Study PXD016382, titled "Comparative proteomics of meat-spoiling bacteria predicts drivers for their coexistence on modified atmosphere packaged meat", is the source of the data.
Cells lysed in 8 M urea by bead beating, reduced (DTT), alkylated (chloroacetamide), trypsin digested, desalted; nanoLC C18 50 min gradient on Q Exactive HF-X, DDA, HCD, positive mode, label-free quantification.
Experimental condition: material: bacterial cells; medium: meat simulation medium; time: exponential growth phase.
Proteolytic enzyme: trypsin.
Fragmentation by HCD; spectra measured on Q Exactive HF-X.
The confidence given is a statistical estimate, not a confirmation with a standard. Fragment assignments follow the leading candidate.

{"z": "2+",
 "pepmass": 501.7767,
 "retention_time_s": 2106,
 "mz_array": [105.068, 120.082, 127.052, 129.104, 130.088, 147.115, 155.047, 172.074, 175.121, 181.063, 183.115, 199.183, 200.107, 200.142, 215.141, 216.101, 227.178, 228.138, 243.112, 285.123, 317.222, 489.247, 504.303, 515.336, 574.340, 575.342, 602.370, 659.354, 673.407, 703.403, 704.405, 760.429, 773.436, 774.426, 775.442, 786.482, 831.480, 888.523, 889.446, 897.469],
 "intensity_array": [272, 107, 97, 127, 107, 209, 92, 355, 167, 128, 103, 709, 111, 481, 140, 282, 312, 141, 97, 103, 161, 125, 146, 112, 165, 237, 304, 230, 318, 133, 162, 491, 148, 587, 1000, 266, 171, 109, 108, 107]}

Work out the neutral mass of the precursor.
Result 1001.539 Da; calc: (m/z − 1.00728) × 2.

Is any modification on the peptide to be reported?
None to report.

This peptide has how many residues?
Peptide length = 10 residues.

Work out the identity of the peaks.
175.12 y1, 515.34 y4, 602.37 y5, 673.41 y6, 831.48 y8, 172.07 b2, 243.11 b3, 155.05 b2-17

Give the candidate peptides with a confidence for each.
GNASASLNLR - confident

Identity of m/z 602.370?
You are looking at y5 at m/z 602.370, which corresponds to the last 5 residues (SLNLR), charge 1+.

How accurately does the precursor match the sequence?
Error +13.4 ppm vs. calculated m/z 501.7700.